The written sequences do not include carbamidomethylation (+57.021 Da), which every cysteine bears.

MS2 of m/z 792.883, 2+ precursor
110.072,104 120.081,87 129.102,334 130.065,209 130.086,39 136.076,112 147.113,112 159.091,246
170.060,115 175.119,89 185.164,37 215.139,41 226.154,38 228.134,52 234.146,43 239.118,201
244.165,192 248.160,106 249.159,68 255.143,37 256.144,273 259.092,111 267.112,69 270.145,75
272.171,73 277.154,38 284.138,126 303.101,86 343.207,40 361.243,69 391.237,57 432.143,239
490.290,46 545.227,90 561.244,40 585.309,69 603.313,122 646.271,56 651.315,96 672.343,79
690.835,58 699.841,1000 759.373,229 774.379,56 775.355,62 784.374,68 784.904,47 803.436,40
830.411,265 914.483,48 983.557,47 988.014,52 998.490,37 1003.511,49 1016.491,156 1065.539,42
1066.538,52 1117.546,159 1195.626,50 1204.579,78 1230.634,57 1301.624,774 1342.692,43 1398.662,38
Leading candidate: WPPSTWASSGGAQPR
Estimated probability: 99%
Modifications: none
Monoisotopic mass: 1583.7481 Da
Share of listed intensity explained: 51%
Cleavages seen: 11 of 14
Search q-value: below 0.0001
Neutral mass: 1583.751 Da
Order taken from the database: G10-Q13
Interpreted peaks: y1+ +R at 175.119 | y2+ +P at 272.171 | y6+ at 585.309 | y7+ +S at 672.343 | y8+ +S at 759.373 | y9+ +A at 830.411 | y10+ +W at 1016.491 | y11+ +T at 1117.546 | y12+ +S at 1204.579 | y13+ +P at 1301.624 | y13++ at 651.315 | y14++ +P at 699.841 | b2+ +WP at 284.138 | y2-NH3+ at 255.143 | y14-H2O++ at 690.835 | a2+ at 256.144 | prec-NH3++ at 784.374 | Imm-W at 159.091
Another precursor seems to contribute: KVQINAESLPDFPK (2+), giving y1+ at 147.113 | y2+ at 244.165 | y5+ at 603.313 | b9+ at 983.557 | y9+ at 1003.511 | b11+ at 1195.626 | y11+ at 1230.634 | b12+ at 1342.692

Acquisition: Organism of origin: Nasonia vitripennis. Peptides were generated by digestion with trypsin. Instrument: Q Exactive HF.